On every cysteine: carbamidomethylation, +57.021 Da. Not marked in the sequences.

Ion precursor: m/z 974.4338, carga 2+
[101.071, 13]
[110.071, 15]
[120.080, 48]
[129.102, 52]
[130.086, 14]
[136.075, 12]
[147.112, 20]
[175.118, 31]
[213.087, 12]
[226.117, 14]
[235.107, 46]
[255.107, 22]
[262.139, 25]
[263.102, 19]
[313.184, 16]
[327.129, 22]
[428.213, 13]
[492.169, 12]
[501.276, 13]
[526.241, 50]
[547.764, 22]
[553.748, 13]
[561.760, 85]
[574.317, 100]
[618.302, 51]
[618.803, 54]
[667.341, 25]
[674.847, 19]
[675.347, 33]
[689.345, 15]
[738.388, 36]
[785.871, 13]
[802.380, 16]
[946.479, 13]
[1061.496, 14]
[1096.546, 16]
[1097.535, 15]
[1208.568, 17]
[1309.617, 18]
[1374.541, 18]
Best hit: DFDGGFTFDEKDPSKDK
Est. probability: 99%
Molecular formula: C86H122N20O32
Calculated monoisotopic mass: 1946.8534 Da
Matched intensity: 44%
Neutral mass: 1946.853 Da
Order taken from the database: D1-F2, E10-K11, P13-K15
Fragment annotation: 120.080 [Imm-F], 129.102 [y(1)-18], 130.086 [y(1)-17], 147.112 [y(1)], 235.107 [a(2)], 262.139 [y(2)], 263.102 [b(2)], 313.184 [internal PSK], 428.213 [internal KDPS], 492.169 [b(5)], 574.317 [y(5)], 689.345 [y(6)], 785.871 [y(14)^2], 946.479 [y(8)], 1061.496 [y(9)], 1208.568 [y(10)], 1309.617 [y(11)], 1374.541 [b(12)]

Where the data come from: The digestion used trypsin. Instrument: Q Exactive HF, HCD.